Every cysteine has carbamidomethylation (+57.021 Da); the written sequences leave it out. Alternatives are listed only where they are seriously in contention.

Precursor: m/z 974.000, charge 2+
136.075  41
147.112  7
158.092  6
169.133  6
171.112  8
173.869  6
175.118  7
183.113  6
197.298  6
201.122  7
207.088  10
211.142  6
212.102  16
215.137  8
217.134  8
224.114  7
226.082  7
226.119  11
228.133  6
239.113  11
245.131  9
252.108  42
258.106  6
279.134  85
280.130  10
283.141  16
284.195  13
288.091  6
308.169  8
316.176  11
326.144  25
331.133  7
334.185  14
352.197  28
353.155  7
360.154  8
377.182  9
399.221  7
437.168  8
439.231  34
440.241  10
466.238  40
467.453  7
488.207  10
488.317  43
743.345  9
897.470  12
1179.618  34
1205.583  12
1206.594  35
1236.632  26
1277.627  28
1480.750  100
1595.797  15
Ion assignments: 175.118 y(1) +R; 488.317 y(4) +LSI; 897.470 y(7) +FFD; 1179.618 y(10) +PGQ; 1236.632 y(11) +G; 1480.750 y(13) +PF; 215.137 b(2) +IT; 352.197 b(3) +H; 466.238 b(4) +N; 158.092 y(1)-NH3; 334.185 b(3)-H2O; 212.102 int GPG; 283.141 int PGQ; 353.155 int THN
Rank 1: ITHNPFGPGQFFDLSIR with an M+1 precursor
Reliability: high
Chemical formula: C91H132N24O24
Theoretical neutral mass: 1944.9846 Da
Protein's organism: Homo sapiens
Observed mass: 1945.985 Da (M+1 peak)

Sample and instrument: Species of origin: Homo sapiens. Experimental condition: material: colon mucosa biopsy (sigmoid); clinical group: healthy control; method: nanoLC C18, Q Exactive Plus, positive DDA, label-free. Proteins were proteolysed with trypsin. Fragment ions were generated by HCD.